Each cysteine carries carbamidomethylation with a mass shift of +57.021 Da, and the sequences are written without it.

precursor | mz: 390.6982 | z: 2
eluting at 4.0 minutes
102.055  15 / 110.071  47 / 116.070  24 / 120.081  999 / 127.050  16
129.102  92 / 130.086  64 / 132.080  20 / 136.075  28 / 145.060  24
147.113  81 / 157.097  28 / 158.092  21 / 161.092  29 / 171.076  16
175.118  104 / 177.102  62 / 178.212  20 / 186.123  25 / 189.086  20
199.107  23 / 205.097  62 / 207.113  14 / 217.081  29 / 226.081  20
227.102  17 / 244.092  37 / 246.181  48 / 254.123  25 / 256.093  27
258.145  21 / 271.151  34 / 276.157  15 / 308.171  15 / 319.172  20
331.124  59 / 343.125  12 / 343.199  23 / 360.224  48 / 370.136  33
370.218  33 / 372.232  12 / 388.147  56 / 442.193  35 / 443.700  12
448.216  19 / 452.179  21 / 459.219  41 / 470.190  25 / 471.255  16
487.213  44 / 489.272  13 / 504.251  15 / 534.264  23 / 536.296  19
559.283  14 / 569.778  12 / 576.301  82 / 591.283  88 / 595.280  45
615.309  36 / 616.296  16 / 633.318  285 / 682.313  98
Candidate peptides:
* FGSENVK - 99%
Mods: none | Precursor mass error: +0.6 ppm | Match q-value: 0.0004 | Precursor neutral mass: 779.382 Da | Order not fixed by the main ion series: none
Peak labels: immonium E (102.055); immonium F (120.081); int(GS-H2O) (127.050); y1-H2O (129.102); y1-NH3 (130.086); int(GS) (145.060); y1 (147.113); a2 (177.102); int(SE-CO) (189.086); b2 (205.097); int(SE) (217.081); int(EN-H2O) (226.081); int(EN) (244.092); y2 (246.181); int(SEN) (331.124); y3-NH3 (343.199); y3 (360.224); int(GSEN) (388.147); y4-H2O (471.255); y4 (489.272); y5 (576.301); y6-H2O (615.309); y6-NH3 (616.296); y6 (633.318)

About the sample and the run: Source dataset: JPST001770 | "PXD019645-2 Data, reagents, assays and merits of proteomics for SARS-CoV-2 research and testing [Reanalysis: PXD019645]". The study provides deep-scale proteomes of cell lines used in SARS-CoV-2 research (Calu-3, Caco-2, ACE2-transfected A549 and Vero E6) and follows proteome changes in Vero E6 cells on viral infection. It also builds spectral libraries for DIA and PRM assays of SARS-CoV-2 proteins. Protease: trypsin. Instrument: Orbitrap Fusion Lumos.